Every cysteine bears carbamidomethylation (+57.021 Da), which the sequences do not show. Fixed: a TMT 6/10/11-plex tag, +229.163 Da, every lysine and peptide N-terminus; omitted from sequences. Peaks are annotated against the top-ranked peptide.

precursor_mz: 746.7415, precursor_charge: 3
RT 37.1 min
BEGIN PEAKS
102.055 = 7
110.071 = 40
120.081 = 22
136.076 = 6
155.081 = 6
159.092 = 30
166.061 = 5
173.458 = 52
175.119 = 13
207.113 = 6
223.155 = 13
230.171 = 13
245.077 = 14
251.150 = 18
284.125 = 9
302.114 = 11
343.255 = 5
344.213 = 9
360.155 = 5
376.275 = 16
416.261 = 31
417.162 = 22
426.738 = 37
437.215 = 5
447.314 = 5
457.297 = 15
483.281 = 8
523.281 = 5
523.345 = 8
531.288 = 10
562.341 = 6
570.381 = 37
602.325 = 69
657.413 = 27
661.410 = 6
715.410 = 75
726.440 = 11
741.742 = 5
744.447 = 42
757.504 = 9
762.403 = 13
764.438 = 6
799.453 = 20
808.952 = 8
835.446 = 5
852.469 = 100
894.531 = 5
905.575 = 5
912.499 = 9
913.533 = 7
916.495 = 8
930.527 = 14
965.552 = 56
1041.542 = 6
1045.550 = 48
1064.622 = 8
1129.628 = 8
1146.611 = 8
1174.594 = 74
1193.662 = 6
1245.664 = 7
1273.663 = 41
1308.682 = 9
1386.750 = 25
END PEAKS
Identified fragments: 852.469 = y7+; 715.410 = y6+; 1174.594 = b8+; 602.325 = y5+; 965.552 = y8+; 1045.550 = b7+; 744.447 = b5+; 1273.663 = b9+; 110.071 = immonium H; 570.381 = b3+; 426.738 = y7++; 416.261 = y3+; 159.092 = immonium W; 657.413 = b4+; 1386.750 = b10+; 251.150 = internal IH; 457.297 = b2+; 245.077 = internal DE; 930.527 = b6+; 223.155 = internal IH-CO; 762.403 = b11++; 175.119 = y1+; 230.171 = cleaved tag; 726.440 = b5-H2O+; 302.114 = internal WD; 531.288 = y4+; 1308.682 = y11+; 344.213 = b1+; 1064.622 = y9+; 483.281 = y8++; 1245.664 = a9+; 102.055 = immonium E; 1193.662 = y10+; 437.215 = internal HIAD; 835.446 = y7-NH3+
Best hit: NLLSSWDEVIHIADQLR, 0.99
Mods: only the fixed ones
Calculated monoisotopic mass: 2237.2007 Da
Error: +0.9 ppm
Cleavages seen: 15 of 16
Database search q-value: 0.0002
Protein: Tubulin-specific chaperone E (TBCE, Q15813)
Location: 163-179
Order not shown by the fragments: Q15-L16

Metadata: The sample was taken from Homo sapiens. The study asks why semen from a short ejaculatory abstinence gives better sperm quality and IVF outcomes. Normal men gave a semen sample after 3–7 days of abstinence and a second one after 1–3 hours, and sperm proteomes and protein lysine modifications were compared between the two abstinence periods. Experimental condition: material: sperm from semen; clinical group: normal. The peptides result from digestion with trypsin. Instrument used: Orbitrap Fusion. Fragmentation used: HCD.